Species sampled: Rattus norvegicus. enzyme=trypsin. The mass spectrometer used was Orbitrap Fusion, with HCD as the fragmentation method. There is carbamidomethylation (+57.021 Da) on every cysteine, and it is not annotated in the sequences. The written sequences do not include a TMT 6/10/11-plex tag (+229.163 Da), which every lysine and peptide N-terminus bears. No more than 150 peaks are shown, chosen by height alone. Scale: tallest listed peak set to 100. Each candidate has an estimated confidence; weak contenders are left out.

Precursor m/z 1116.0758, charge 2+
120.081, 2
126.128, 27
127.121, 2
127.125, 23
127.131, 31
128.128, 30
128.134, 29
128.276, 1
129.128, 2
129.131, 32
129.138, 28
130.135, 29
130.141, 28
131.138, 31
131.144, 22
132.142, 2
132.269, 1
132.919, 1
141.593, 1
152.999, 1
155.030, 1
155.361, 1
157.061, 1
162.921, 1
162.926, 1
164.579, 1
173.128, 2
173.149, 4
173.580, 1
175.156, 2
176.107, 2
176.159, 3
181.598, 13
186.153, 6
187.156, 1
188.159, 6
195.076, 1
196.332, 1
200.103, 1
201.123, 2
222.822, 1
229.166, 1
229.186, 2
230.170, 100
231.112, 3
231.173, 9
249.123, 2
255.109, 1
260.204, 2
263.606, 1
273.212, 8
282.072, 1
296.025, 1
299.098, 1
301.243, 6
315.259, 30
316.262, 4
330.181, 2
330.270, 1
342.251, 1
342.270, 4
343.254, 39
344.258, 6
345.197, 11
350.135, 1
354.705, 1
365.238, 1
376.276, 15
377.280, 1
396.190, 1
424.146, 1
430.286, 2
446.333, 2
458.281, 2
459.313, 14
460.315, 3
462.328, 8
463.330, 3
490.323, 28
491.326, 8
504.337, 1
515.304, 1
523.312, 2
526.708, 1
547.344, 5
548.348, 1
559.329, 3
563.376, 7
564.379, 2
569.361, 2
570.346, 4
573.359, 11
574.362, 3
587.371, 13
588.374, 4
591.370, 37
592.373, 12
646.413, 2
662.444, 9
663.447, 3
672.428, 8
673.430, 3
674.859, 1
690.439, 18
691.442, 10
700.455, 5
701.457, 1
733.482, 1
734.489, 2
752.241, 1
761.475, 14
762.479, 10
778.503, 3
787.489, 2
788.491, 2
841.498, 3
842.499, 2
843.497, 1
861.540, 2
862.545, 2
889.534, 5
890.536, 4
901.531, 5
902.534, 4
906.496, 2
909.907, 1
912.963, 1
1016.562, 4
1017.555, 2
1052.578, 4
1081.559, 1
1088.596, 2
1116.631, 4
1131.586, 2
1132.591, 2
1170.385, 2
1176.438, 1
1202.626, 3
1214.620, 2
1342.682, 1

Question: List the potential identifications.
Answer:
- IFTVAQM(ox)DDNSIQM(ox)K (0.99)

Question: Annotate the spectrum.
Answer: 120.081: F immonium, 126.128: reporter, 127.121: reporter, 127.125: reporter, 127.131: reporter, 128.128: reporter, 128.134: reporter, 129.128: reporter, 129.131: reporter, 129.138: reporter, 130.135: reporter, 130.141: reporter, 131.138: reporter, 131.144: reporter, 132.142: reporter 13C, 173.128: int TV-28, 200.103: int AQ, 201.123: int TV, 230.170: cleaved tag, 231.112: int FT-18, 231.173: cleaved tag 13C, 249.123: int FT, 315.259: a1, 316.262: a1 13C, 343.254: b1, 344.258: b1 13C, 376.276: y1, 377.280: y1 13C, 459.313: y2-64, 460.315: y2-64 13C, 462.328: a2, 463.330: a2 13C, 490.323: b2, 491.326: b2 13C, 523.312: y2, 563.376: a3, 564.379: a3 13C, 573.359: b3-18, 574.362: b3-18 13C, 587.371: y3-64, 588.374: y3-64 13C, 591.370: b3, 592.373: b3 13C, 662.444: a4, 663.447: a4 13C, 672.428: b4-18, 673.430: b4-18 13C, 690.439: b4, 691.442: b4 13C, 700.455: y4-64, 701.457: y4-64 13C, 733.482: a5, 761.475: b5, 762.479: b5 13C, 787.489: y5-64, 788.491: y5-64 13C, 861.540: a6, 862.545: a6 13C, 889.534: b6, 890.536: b6 13C, 901.531: y6-64, 902.534: y6-64 13C, 1016.562: y7-64, 1131.586: y8-64, 1132.591: y8-64 13C, 1202.626: b9-64

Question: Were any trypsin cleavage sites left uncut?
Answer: No, none.